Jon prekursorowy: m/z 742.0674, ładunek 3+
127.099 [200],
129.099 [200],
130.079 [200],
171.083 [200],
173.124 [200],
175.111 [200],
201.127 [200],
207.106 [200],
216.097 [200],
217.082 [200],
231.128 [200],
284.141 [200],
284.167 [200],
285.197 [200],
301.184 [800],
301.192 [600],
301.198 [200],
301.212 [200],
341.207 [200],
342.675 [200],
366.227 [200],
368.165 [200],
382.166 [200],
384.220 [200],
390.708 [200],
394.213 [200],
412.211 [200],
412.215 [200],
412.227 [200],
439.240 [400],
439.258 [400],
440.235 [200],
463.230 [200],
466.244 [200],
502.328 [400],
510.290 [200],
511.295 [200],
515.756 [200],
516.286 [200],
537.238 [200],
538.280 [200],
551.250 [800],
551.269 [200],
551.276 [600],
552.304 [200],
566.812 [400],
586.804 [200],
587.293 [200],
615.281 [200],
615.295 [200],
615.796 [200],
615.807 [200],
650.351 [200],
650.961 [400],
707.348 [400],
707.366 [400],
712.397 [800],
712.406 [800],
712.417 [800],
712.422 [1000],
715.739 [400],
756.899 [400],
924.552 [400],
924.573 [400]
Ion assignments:
mz,ion
301.184,y3 +PGK
516.286,y5 +SQ
712.397,y7 +PV
924.552,y9 +IV
537.238,b4
382.166,b6^2+ +PE
551.269,b10^2+
615.295,b12^2+ +AG
707.348,b14^2+ +AI
756.899,b15^2+ +V
412.215,y4-17
439.258,b4-98
615.796,b12^2+ M+1
Proposed sequence: RGRS(+79.97)PEPVAAAGAIVPVSQPGK
Assignment confidence: 0.90
Mods: phosphorylation on S4
Molecular formula: C93H159N30O31P
Intensity explained: 23%
Bonds covered: 9 of 21
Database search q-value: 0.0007
Protein's organism: Chlamydomonas reinhardtii
Neutral mass: 2223.180 Da

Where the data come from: Derived from Chlamydomonas reinhardtii. The protease here was trypsin. For these measurements the instrument was TripleTOF 5600.